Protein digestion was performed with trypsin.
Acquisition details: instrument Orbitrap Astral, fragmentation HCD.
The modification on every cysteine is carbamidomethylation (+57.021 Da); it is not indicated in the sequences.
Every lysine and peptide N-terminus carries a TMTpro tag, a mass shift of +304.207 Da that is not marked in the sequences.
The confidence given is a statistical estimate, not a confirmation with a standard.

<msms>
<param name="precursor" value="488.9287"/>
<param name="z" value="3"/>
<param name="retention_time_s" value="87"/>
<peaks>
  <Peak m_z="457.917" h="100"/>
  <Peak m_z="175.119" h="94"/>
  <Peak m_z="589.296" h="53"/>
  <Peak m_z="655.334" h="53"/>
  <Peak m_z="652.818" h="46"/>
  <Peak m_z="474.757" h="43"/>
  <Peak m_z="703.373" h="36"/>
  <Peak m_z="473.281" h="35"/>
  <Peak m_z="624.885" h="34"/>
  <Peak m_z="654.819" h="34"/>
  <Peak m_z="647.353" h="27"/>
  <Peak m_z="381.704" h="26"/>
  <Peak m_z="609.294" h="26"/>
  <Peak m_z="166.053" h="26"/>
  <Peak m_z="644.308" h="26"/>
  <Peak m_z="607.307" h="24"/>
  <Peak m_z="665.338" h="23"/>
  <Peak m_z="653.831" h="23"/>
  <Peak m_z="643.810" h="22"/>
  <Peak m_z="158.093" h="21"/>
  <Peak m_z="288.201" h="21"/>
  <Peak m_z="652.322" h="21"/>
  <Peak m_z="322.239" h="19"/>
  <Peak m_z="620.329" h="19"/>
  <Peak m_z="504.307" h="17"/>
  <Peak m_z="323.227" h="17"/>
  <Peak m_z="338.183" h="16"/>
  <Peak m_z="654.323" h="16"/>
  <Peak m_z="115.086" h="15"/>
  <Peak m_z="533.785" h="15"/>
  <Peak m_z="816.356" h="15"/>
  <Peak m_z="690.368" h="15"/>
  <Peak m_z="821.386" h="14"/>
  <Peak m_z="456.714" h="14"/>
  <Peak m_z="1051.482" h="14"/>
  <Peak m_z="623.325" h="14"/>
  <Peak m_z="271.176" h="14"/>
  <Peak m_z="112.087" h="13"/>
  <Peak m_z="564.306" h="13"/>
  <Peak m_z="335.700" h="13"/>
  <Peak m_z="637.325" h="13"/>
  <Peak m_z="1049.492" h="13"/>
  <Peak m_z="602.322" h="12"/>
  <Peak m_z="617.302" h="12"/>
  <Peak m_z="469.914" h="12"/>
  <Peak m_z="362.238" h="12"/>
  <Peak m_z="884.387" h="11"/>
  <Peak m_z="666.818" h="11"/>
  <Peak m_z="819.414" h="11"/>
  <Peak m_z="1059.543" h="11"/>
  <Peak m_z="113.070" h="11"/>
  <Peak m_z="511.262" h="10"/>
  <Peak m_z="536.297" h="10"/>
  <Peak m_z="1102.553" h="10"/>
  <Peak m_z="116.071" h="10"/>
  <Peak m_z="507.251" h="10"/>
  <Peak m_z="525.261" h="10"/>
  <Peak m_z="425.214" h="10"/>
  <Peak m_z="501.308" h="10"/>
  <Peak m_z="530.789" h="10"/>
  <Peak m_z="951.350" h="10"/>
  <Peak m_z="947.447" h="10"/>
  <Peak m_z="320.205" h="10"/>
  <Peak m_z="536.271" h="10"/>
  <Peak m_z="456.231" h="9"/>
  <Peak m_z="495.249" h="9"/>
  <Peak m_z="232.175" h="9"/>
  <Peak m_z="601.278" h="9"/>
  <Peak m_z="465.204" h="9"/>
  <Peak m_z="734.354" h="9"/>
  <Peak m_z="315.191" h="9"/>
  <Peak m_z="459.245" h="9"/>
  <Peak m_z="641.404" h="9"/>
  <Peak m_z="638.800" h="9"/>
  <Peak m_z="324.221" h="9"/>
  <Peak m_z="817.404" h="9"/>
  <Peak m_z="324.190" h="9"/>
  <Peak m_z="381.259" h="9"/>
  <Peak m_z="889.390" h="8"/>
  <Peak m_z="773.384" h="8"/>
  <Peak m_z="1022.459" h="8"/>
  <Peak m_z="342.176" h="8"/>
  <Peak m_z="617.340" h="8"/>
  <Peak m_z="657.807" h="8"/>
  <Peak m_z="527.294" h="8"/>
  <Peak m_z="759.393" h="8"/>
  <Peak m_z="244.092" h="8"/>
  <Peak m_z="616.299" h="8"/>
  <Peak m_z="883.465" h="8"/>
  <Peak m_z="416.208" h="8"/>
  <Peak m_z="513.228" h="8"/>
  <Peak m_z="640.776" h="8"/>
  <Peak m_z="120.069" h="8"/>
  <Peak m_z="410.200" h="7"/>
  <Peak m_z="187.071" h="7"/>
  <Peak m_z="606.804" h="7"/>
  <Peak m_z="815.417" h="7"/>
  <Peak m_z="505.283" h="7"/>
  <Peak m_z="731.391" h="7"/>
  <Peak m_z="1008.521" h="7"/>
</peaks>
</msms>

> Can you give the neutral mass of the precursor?
Taking the proton mass 1.00728 off the m/z and then multiplying by 3 gives 1463.764 Da.

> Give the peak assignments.
175.119: y1+, 288.201: y2+, 473.281: y4+, 602.322: y5+, 703.373: y6+, 947.447: y8+, 362.238: b1+, 324.190: b3++, 381.704: b4++, 525.261: b7++, 589.296: b8++, 158.093: y1-NH3+, 271.176: y2-NH3+, 501.308: b2-NH3+, 315.191: b3-H2O++, 637.325: b9-NH3++, 112.087: imm. R-NH3

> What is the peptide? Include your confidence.
1. GREDTEGQIR - 0.99

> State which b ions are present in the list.
b1, b3, b4, b7 and b8.

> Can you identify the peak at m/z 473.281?
The signal at m/z 473.281 corresponds to y4+, namely the last 4 residues (GQIR), charge 1+.

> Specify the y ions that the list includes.
y1, y2, y4, y5, y6 and y8.